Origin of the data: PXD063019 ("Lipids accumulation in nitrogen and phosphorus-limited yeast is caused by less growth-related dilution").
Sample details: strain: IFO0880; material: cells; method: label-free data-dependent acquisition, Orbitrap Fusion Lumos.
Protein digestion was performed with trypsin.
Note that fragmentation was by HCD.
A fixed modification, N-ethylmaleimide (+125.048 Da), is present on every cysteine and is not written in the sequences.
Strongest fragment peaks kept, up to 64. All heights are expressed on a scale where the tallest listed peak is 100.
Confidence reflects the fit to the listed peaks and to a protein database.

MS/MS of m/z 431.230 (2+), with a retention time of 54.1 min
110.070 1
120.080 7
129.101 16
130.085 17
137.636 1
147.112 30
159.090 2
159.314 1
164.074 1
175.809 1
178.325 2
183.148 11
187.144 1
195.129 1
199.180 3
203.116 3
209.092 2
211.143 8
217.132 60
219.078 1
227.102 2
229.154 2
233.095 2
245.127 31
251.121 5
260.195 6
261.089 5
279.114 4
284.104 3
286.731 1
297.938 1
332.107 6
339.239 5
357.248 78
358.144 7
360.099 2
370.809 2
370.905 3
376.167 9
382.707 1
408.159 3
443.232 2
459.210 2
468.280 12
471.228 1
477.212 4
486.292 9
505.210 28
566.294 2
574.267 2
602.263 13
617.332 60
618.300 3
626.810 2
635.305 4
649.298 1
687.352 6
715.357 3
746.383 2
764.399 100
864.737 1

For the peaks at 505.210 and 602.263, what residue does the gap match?
The residue matching the gap of 97.053 is proline (P), residue mass 97.053.

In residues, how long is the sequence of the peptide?
The peptide has 7 residues.

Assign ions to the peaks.
ion	m/z
y(1) +K	147.112
y(2) +L	260.195
y(3) +P	357.248
y(4) +E	486.292
y(5) +M	617.332
y(6) +F	764.399
y(6) 2+	382.707
b(2) +PF	245.127
b(3) +M	376.167
b(4) +E	505.210
b(5) +P	602.263
y(1)-H2O	129.101
y(1)-NH3	130.085
y(3)-H2O	339.239
y(4)-H2O	468.280
y(6)-H2O	746.383
a(2)	217.132
a(4)	477.212
a(5)	574.267
int(PL-CO)	183.148
int(EP-H2O)	209.092
int(PL)	211.143
int(EP)	227.102
int(ME-CO)	233.095
int(FM-CO)	251.121
int(ME)	261.089
int(FM)	279.114
int(MEP)	358.144
int(FME)	408.159
int(MEPL)	471.228
Imm-F	120.080

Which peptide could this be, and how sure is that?
PFMEPLK
Probability: 99%
Close rivals: n/a

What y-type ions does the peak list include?
y1, y2, y3, y4, y5 and y6.

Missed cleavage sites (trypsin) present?
Zero.